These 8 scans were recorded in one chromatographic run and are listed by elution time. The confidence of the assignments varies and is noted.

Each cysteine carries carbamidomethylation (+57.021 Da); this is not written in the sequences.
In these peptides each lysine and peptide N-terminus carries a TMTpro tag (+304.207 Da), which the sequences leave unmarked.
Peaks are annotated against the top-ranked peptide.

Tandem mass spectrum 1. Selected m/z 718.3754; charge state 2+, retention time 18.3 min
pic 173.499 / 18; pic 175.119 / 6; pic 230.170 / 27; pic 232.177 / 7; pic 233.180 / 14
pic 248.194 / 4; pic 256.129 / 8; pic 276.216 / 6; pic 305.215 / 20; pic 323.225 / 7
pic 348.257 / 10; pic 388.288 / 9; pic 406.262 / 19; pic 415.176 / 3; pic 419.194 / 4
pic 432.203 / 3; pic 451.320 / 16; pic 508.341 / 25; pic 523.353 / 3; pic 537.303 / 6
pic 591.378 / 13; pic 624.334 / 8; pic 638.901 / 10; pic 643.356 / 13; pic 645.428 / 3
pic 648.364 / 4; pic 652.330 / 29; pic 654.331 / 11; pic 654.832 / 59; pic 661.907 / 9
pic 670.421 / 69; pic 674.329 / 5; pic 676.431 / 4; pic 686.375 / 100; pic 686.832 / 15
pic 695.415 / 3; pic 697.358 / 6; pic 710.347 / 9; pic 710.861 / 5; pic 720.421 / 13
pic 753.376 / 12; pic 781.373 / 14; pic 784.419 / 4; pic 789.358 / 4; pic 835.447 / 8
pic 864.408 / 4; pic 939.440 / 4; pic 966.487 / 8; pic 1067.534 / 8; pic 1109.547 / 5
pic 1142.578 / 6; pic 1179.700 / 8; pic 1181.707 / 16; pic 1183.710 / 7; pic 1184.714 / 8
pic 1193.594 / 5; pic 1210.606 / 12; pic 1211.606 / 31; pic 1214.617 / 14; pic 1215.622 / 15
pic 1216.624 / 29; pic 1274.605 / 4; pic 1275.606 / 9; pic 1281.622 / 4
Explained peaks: [(305.215, "tag ion"), (406.262, "b1"), (451.320, "y1"), (508.341, "y2"), (537.303, "b2"), (591.378, "y3-CH4SO"), (624.334, "a3"), (652.330, "b3"), (686.375, "p-CH4SO²⁺"), (720.421, "y4-CH4SO"), (753.376, "a4"), (781.373, "b4"), (784.419, "y4"), (835.447, "y5-CH4SO"), (864.408, "b5-CH4SO"), (966.487, "y6-CH4SO")]
Best match: TMDEM(ox)GK
Assignment confidence: good
Close rivals: none in contention
Bond coverage: 6 of 6; Residues the ladder does not order: none

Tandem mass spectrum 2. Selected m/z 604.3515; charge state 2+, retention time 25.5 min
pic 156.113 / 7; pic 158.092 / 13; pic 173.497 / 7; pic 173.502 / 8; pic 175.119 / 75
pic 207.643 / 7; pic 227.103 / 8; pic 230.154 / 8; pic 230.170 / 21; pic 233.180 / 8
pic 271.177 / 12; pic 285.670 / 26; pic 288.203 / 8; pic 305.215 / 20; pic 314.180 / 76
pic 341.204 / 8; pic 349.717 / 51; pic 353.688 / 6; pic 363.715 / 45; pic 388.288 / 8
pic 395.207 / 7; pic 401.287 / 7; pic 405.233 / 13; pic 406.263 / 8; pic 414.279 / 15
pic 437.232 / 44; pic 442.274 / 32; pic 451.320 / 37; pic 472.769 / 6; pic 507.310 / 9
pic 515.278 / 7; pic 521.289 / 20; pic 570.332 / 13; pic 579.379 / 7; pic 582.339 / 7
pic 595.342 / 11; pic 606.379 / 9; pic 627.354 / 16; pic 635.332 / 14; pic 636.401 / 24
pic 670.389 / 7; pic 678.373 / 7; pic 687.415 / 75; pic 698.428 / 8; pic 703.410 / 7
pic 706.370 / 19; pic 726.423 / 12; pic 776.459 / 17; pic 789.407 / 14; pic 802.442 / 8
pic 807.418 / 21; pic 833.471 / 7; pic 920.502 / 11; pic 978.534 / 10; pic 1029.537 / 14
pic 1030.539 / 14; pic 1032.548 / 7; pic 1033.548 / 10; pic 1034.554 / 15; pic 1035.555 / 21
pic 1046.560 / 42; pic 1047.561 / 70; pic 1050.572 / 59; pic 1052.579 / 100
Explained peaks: [(158.092, "y1-NH3"), (175.119, "y1"), (271.177, "y2-NH3"), (288.203, "y2"), (305.215, "tag ion"), (401.287, "y3"), (406.263, "b1"), (521.289, "b2"), (595.342, "p-H2O²⁺"), (635.332, "b3"), (670.389, "y6-NH3"), (678.373, "a4"), (687.415, "y6"), (706.370, "b4"), (789.407, "b5-H2O"), (802.442, "y7"), (807.418, "b5"), (920.502, "b6")]
Best match: TDNATLLR
Assignment confidence: firm
Close rivals: none in contention
Bond coverage: 7 of 7; Residues the ladder does not order: none

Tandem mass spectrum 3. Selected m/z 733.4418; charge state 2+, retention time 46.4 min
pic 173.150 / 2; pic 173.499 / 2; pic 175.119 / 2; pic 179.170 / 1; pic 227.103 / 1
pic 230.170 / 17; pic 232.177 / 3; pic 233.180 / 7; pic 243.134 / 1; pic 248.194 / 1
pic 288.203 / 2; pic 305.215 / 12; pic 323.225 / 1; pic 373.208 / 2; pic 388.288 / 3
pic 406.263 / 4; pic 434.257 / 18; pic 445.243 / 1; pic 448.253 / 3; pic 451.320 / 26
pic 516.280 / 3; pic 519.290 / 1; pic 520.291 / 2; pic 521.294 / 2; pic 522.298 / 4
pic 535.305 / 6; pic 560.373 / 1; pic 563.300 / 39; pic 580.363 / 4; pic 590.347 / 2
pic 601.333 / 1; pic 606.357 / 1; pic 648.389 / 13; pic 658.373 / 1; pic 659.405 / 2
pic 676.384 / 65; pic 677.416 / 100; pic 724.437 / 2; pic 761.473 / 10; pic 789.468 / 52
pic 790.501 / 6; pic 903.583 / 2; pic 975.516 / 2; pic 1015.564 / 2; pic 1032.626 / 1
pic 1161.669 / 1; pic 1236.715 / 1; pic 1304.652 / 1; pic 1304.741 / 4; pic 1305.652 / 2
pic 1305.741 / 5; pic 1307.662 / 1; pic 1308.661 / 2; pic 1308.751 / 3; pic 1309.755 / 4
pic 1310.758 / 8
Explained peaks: [(227.103, "int PE"), (243.134, "int EL"), (305.215, "tag ion"), (406.263, "a1"), (434.257, "b1"), (451.320, "y1"), (535.305, "a2"), (563.300, "b2"), (580.363, "y2"), (648.389, "a3"), (658.373, "b3-H2O"), (659.405, "y3-H2O"), (676.384, "b3"), (677.416, "y3"), (724.437, "p-H2O²⁺"), (761.473, "a4"), (789.468, "b4"), (790.501, "y4"), (903.583, "y5"), (1015.564, "b6"), (1032.626, "y6")]
Best match: EELIPEK
Assignment confidence: fair
Close rivals: EELLPEK, speculative
The sequence fits with Ile and with Leu.

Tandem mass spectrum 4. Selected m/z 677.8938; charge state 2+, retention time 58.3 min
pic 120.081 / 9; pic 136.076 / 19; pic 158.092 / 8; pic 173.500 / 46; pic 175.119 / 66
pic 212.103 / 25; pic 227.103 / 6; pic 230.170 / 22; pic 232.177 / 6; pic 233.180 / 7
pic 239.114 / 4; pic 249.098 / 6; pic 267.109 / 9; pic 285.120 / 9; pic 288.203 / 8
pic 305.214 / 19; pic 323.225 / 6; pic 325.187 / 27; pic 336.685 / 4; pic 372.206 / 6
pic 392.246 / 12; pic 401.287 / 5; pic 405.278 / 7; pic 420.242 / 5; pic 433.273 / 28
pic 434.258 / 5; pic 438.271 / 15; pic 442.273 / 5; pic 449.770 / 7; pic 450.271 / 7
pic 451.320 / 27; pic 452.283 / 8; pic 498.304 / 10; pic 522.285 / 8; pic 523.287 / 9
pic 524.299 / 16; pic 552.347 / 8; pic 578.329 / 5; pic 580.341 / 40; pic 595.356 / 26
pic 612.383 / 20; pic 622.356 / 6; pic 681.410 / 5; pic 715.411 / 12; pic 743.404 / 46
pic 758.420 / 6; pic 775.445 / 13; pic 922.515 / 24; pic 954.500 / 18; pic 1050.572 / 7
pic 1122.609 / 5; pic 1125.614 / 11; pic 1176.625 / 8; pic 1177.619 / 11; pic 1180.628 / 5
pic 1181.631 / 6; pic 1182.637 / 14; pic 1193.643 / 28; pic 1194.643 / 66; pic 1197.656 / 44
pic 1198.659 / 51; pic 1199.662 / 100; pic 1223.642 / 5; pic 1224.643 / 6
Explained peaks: [(120.081, "Imm-F"), (136.076, "Imm-Y"), (158.092, "y1-NH3"), (175.119, "y1"), (288.203, "y2"), (305.214, "tag ion"), (325.187, "int PNL"), (401.287, "y3"), (405.278, "a1"), (433.273, "b1"), (438.271, "int PNLI"), (498.304, "y4-NH3"), (552.347, "a2"), (580.341, "b2"), (595.356, "y5-NH3"), (612.383, "y5"), (715.411, "a3"), (743.404, "b3"), (758.420, "y6-NH3"), (775.445, "y6"), (922.515, "y7"), (954.500, "b5")]
Best match: QFYPNLIR
Assignment confidence: firm
Close rivals: none in contention
Bond coverage: 6 of 7; Residues the ladder does not order: P4-N5

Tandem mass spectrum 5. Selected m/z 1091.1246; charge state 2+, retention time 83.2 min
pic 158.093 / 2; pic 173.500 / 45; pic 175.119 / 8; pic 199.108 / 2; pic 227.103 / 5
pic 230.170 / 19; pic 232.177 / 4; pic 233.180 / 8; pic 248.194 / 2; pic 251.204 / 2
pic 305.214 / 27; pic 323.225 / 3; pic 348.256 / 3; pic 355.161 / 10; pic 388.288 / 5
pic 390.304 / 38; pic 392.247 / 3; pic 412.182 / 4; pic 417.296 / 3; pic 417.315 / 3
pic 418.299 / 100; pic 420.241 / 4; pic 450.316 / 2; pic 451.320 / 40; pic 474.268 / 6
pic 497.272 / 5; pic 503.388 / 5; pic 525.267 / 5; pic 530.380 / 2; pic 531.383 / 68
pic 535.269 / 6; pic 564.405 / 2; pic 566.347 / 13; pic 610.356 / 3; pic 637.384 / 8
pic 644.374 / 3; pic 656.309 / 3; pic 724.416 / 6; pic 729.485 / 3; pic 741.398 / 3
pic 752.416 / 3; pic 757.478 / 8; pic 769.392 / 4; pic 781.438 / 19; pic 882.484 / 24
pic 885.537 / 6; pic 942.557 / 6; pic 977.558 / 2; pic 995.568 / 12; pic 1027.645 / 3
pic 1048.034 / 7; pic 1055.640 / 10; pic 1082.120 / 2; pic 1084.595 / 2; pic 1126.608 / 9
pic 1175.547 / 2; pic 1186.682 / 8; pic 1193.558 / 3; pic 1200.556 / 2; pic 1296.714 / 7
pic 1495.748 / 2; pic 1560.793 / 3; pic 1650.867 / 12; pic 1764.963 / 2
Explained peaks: [(199.108, "int PE-CO"), (227.103, "int PE"), (305.214, "tag ion"), (355.161, "int PEQ"), (390.304, "a1"), (412.182, "int PEQG"), (418.299, "b1"), (451.320, "y1"), (503.388, "a2"), (525.267, "int PEQGL"), (531.383, "b2"), (566.347, "y2"), (637.384, "y3"), (656.309, "int PEQGLM"), (724.416, "y4"), (729.485, "a4"), (757.478, "b4"), (781.438, "y5"), (882.484, "y6"), (885.537, "b5"), (942.557, "b6"), (977.558, "y7-H2O"), (995.568, "y7"), (1027.645, "a7"), (1055.640, "b7"), (1082.120, "p-H2O²⁺"), (1126.608, "y8"), (1186.682, "b8"), (1296.714, "y10"), (1650.867, "y13")]
Best match: ILPEQGLMLTGSADK
Assignment confidence: firm
Close rivals: none in contention
Bond coverage: 13 of 14; Residues the ladder does not order: P3-E4

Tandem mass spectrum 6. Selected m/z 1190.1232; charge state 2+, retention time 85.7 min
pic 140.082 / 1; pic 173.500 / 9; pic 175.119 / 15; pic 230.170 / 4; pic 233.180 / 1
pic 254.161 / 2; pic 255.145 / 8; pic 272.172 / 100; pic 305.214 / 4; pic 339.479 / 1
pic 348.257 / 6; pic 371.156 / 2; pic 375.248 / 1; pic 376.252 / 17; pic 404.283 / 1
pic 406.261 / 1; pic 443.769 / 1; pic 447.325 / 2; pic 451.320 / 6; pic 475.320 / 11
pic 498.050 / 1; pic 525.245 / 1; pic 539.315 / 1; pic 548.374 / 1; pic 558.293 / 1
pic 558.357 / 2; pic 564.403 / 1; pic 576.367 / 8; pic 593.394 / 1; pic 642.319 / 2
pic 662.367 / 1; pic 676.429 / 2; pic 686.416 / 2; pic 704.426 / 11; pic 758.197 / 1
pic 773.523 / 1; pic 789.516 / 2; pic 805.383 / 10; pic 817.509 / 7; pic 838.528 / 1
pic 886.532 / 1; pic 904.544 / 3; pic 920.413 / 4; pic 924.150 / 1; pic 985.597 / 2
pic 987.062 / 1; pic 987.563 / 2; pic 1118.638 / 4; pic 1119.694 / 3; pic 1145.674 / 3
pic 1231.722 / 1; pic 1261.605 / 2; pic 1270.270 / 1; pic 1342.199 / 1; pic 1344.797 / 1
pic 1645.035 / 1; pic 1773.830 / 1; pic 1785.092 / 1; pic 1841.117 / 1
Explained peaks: [(175.119, "y1"), (254.161, "y2-H2O"), (255.145, "y2-NH3"), (272.172, "y2"), (305.214, "tag ion"), (348.257, "a1"), (371.156, "int PASD"), (376.252, "b1"), (447.325, "a2"), (475.320, "b2"), (548.374, "a3"), (558.357, "b3-H2O"), (576.367, "b3"), (642.319, "y6"), (676.429, "a4"), (686.416, "b4-H2O"), (704.426, "b4"), (789.516, "a5"), (805.383, "y7"), (817.509, "b5"), (886.532, "b6-H2O"), (904.544, "b6"), (920.413, "y8"), (985.597, "b7-H2O"), (1118.638, "b8"), (1231.722, "b9"), (1261.605, "y11"), (1344.797, "b10")]
Best match: AVTQISVDLIDDYPASDPR
Assignment confidence: firm
Close rivals: none in contention
Bond coverage: 14 of 18; Residues the ladder does not order: V7-D8, P14-D17

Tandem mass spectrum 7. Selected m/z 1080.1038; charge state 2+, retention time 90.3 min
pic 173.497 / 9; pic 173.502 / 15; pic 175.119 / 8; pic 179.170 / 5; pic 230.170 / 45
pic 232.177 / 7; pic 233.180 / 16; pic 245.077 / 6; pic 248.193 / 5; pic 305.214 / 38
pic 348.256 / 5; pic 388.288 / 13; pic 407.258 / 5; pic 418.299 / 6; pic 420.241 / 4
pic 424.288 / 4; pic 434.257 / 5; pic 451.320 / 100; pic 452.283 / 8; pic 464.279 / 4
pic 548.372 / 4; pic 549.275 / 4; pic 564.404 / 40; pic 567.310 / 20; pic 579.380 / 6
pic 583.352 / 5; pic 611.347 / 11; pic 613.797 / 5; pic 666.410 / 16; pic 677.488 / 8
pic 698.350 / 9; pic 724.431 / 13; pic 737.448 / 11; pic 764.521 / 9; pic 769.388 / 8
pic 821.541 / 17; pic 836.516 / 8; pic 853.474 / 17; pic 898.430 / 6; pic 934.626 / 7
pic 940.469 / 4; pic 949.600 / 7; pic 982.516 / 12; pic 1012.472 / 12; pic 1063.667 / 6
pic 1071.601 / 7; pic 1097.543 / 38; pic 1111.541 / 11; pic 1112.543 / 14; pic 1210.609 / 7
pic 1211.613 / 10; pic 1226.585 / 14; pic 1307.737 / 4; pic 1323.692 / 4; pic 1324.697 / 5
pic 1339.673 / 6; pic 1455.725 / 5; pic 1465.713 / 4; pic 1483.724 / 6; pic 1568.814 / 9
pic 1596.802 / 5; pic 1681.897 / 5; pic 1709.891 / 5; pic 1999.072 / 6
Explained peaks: [(305.214, "tag ion"), (424.288, "a1"), (451.320, "y1"), (452.283, "b1"), (567.310, "b2"), (579.380, "y2"), (666.410, "y3"), (698.350, "b3"), (737.448, "y4"), (769.388, "b4"), (836.516, "y5"), (898.430, "b5"), (949.600, "y6"), (1012.472, "b6"), (1071.601, "p-NH3²⁺"), (1111.541, "b7"), (1112.543, "b7 iso1"), (1210.609, "b8"), (1323.692, "b9"), (1324.697, "b9 iso1")]
Best match: FDMAENVVIVASQK
Assignment confidence: firm
Close rivals: none in contention
Bond coverage: 13 of 13; Residues the ladder does not order: none

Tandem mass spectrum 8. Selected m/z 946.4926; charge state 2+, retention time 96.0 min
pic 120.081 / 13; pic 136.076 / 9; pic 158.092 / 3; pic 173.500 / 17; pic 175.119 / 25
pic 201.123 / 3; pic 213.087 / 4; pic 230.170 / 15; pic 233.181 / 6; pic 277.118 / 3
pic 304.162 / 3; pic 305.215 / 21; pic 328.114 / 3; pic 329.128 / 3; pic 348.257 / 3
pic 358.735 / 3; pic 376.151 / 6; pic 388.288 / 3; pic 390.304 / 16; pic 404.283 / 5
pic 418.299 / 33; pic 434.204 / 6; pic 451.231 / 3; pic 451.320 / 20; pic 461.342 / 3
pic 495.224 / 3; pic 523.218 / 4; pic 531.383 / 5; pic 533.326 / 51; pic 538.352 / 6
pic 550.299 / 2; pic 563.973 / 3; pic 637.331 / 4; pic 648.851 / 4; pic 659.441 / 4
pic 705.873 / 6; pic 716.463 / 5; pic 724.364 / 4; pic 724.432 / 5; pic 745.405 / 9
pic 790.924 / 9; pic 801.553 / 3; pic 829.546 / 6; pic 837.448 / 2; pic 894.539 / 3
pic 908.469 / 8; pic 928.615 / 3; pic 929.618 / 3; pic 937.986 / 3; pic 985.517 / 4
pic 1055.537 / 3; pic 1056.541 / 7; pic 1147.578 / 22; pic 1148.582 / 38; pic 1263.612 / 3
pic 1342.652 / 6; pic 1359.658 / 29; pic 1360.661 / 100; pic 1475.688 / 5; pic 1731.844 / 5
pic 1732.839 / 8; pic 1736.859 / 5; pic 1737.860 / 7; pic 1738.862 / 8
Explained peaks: [(120.081, "Imm-F"), (136.076, "Imm-Y"), (158.092, "y1-NH3"), (175.119, "y1"), (201.123, "int IS"), (213.087, "int DP"), (277.118, "int FE"), (304.162, "y2"), (305.215, "tag ion"), (328.114, "int DPD"), (376.151, "int PDY"), (390.304, "a1"), (418.299, "b1"), (434.204, "y3-NH3"), (451.231, "y3"), (523.218, "int PDYF"), (533.326, "b2"), (550.299, "y4"), (637.331, "y5"), (724.364, "y6"), (745.405, "b4"), (837.448, "y7"), (908.469, "b5"), (937.986, "p-NH3²⁺"), (1055.537, "b6"), (1147.578, "y9"), (1359.658, "y11")]
Best match: LDPDYFISSVFER
Assignment confidence: firm
Close rivals: none in contention
Bond coverage: 11 of 12; Residues the ladder does not order: P3-D4

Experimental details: The sample derives from Rattus norvegicus. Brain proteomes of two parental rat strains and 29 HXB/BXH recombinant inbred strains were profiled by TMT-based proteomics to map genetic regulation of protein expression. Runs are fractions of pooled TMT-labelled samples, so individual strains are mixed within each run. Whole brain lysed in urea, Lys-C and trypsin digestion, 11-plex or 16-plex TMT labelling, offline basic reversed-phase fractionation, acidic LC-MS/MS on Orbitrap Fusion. Conditions of this sample: material: whole brain. Proteolysis was carried out with trypsin. The mass spectrometer used was Orbitrap Fusion, with HCD as the fragmentation method.